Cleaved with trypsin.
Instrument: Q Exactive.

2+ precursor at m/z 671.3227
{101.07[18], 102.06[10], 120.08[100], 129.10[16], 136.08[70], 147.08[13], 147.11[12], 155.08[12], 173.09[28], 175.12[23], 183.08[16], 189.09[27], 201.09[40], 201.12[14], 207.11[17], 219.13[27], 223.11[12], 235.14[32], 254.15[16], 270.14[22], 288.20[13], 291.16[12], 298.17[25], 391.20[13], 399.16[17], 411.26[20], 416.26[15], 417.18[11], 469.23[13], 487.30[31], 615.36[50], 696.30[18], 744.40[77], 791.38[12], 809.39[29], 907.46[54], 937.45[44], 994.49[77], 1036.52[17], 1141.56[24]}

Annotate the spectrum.
y1 = 175.12, y2 = 288.20, y3 = 416.26, y4 = 487.30, y5 = 615.36, y6 = 744.40, y7 = 907.46, y8 = 994.49, y9 = 1141.56, b2 = 201.09, b2-H2O = 183.08, b4-H2O = 417.18, a1 = 102.06, a2 = 173.09, immonium Q = 101.07, immonium F = 120.08, immonium Y = 136.08

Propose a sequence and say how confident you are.
EAFSYEQAQLR
Conf.: firm

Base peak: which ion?
The peak at m/z 120.08 comes from immonium F, that is, the immonium ion of phenylalanine.